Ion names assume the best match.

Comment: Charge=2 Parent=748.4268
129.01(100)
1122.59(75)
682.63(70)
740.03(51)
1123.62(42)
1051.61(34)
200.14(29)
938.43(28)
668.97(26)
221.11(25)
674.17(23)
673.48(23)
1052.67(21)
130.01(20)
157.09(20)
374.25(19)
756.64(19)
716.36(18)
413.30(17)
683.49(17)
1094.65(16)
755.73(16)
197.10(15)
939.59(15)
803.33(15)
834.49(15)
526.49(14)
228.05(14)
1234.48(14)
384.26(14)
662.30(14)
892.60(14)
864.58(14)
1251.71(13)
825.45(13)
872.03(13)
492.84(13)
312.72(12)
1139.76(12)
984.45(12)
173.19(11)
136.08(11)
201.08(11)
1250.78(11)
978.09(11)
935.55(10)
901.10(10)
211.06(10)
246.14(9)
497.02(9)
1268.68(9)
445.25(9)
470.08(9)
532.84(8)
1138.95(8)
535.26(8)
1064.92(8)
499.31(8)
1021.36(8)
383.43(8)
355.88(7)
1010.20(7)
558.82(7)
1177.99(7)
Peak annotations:
* 246.14 = y2+
* 374.25 = y3+
* 445.25 = y4+
* 1268.68 = y11+
* 228.05 = b2+
* 825.45 = b7+
* 938.43 = b8+
* 1051.61 = b9+
* 526.49 = b9++
* 1122.59 = b10+
* 1250.78 = b11+
* 682.63 = b12++
* 1251.71 = y11-NH3+
* 211.06 = b2-NH3+
* 200.14 = a2+
* 939.59 = b8+ isotope
* 1052.67 = b9+ isotope
* 1123.62 = b10+ isotope
Putative IDs:
1) ARPELEELLAKLN 0.99
Modifications: none
Elemental formula: C66H114N18O21
Calculated mass: 1494.8406 Da
Precursor mass error: -1.0 ppm
Share of listed intensity explained: 37%
Bond coverage: 7 of 12
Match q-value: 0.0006
Protein's organism: Mus musculus
Measured neutral mass: 1494.839 Da
Order not shown by the fragments: A1-R2, P3-E7

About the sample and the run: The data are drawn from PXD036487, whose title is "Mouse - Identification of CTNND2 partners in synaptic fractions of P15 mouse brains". Sample source (organism): Mus musculus. The sample: strain: Swiss; material: brain synaptic membrane fraction; time: postnatal day 15. Peptides were produced with trypsin as the protease. Fragmentation was carried out by HCD, with Orbitrap Fusion as the instrument. Fragments were measured at unit resolution, so match them within 0.5 m/z.